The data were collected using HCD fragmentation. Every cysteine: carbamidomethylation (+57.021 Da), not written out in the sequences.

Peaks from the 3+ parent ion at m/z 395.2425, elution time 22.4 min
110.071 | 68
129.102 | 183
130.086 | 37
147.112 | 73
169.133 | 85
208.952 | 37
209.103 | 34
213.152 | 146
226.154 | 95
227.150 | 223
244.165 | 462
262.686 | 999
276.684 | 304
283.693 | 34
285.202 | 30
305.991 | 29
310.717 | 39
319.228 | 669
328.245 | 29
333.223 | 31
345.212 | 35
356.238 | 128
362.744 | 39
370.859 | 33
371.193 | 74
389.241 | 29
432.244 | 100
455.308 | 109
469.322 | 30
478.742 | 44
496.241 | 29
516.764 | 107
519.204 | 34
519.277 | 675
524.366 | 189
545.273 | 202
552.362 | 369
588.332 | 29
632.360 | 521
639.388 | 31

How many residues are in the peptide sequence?
11 amino acid residues.

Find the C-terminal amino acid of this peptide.
Residue: lysine (K).

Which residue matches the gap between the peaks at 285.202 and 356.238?
For a gap of 71.036, the match is alanine (A), with residue mass 71.037.

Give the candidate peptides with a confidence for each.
{"RKAPVISSTPK": 0.99}

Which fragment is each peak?
y1-H2O (129.102) | y1-NH3 (130.086) | y1 (147.112) | y2-H2O (226.154) | b4++ (227.150) | y2 (244.165) | b5++ (276.684) | b2 (285.202) | a3 (328.245) | b6++ (333.223) | y3 (345.212) | b3 (356.238) | parent-H2O+++ (389.241) | y4 (432.244) | y5 (519.277) | a5 (524.366) | b5 (552.362) | y6 (632.360)